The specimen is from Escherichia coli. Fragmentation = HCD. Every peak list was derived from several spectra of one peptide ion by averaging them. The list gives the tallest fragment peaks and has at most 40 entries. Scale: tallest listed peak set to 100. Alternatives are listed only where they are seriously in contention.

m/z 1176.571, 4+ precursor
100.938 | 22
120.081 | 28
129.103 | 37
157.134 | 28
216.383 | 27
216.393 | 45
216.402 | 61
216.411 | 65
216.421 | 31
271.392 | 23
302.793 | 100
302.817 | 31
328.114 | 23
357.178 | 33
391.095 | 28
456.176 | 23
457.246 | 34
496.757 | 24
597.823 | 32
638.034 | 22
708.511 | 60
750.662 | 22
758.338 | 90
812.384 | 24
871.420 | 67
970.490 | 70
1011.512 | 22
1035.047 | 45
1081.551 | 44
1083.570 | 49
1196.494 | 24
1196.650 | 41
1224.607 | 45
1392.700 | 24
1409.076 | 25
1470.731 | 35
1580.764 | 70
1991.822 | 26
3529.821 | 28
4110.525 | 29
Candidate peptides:
1) QVELNDPTIALLIEPYIWHEMYDFSDDC(cam)VLLVIADDFYK: low
Fragment ions:
ion	m/z
y3+	457.246
y6+	758.338
y7+	871.420
y8+	970.490
y9+	1083.570
y10+	1196.650
b3+	357.178
b10+	1081.551
b23++	1392.700
y1-H2O+	129.103
int DDC(cam)	391.095
immonium F	120.081